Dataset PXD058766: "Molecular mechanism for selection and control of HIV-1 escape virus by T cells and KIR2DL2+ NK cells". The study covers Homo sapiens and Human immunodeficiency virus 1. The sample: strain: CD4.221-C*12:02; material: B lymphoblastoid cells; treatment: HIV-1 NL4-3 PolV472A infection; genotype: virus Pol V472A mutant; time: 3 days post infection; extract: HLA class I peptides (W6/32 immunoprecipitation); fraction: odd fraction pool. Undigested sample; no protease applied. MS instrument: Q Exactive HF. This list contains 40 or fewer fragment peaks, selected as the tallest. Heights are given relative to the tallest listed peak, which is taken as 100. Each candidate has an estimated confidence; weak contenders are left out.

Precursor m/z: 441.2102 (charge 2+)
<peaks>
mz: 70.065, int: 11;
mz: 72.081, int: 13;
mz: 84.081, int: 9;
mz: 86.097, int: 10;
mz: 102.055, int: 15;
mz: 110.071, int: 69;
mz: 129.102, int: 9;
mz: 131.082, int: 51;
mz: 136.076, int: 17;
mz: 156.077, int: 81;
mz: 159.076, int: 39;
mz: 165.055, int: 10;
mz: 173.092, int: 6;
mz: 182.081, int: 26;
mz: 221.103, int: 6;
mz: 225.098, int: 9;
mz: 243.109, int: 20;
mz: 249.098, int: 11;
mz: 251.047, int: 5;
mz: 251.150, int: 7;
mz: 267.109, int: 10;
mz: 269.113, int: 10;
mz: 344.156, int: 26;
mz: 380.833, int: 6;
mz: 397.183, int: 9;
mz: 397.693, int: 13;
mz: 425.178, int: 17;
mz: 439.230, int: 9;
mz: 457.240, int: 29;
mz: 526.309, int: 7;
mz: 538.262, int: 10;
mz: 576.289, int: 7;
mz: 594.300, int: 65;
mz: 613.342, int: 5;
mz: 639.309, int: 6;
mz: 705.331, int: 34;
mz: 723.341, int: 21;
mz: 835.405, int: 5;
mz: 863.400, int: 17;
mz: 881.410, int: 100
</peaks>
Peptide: SAEHLTSH
Estimated probability: 0.99
Other contenders: nothing close
Mods: none
Elemental formula: C36H56N12O14
Calculated monoisotopic mass: 880.4039 Da
Precursor mass error: +2.2 ppm
Explained intensity: 80%
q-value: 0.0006
From protein: Muscleblind-like protein 1 (MBNL1, Q9NR56)
Protein positions: 375-382
Taxon: Homo sapiens
Precursor neutral mass: 880.406 Da
Assigned peaks: {"Imm-L/I": 86.097, "Imm-E": 102.055, "Imm-H": 110.071, "a2": 131.082, "y1": 156.077, "b2": 159.076, "y2-H2O": 225.098, "y2": 243.109, "int. EH-H2O": 249.098, "int. HL": 251.150, "int. EH": 267.109, "y3": 344.156, "a4": 397.183, "y7²⁺": 397.693, "b4": 425.178, "y4-H2O": 439.230, "y4": 457.240, "b5": 538.262, "y5-H2O": 576.289, "y5": 594.300, "b6": 639.309, "y6-H2O": 705.331, "y6": 723.341, "precursor": 881.410}